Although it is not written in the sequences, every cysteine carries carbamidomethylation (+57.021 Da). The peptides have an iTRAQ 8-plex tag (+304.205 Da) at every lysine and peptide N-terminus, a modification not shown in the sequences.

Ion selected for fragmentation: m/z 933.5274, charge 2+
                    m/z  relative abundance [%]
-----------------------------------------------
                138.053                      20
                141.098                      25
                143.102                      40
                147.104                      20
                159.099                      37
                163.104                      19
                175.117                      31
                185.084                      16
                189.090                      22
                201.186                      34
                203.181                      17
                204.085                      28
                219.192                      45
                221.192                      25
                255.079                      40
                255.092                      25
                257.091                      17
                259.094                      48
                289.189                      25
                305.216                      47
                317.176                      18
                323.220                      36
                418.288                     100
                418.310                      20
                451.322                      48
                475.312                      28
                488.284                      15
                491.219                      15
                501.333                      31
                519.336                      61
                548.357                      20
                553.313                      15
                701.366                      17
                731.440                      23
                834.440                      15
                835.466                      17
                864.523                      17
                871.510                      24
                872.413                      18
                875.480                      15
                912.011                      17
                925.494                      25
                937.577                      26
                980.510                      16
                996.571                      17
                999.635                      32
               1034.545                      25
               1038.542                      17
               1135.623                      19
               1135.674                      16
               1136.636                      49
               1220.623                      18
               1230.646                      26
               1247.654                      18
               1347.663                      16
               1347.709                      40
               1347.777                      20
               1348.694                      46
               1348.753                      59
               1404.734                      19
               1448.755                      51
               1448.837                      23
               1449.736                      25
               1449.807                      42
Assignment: LTPDTYIGAAAELAR 99%
Modified residues: only the fixed ones
Monoisotopic mass: 1865.0201 Da
Precursor error: +10.8 ppm
Explained intensity: 20%
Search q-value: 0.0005
Source protein: Adenylosuccinate lyase (Ahy_B07g087856, A0A444YD57)
Protein's organism: Arachis hypogaea
Precursor neutral mass: 1865.040 Da
Peak labels:
175.117,y1
305.216,cleaved tag
488.284,y4
501.333,b2-H2O
519.336,b2
731.440,b4
871.510,y9
1034.545,y10
1135.623,y11
1347.709,y13
1448.755,y14

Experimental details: In terms of species, the sample is from Arachis hypogaea. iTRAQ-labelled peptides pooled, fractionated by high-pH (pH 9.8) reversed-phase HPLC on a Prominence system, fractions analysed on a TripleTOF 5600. The sample: run type: fraction series; material: shell; extract: high-pH reversed-phase peptide fraction; itraq channels: mixed treatment conditions. Proteins were digested with trypsin. The data come from TripleTOF 5600.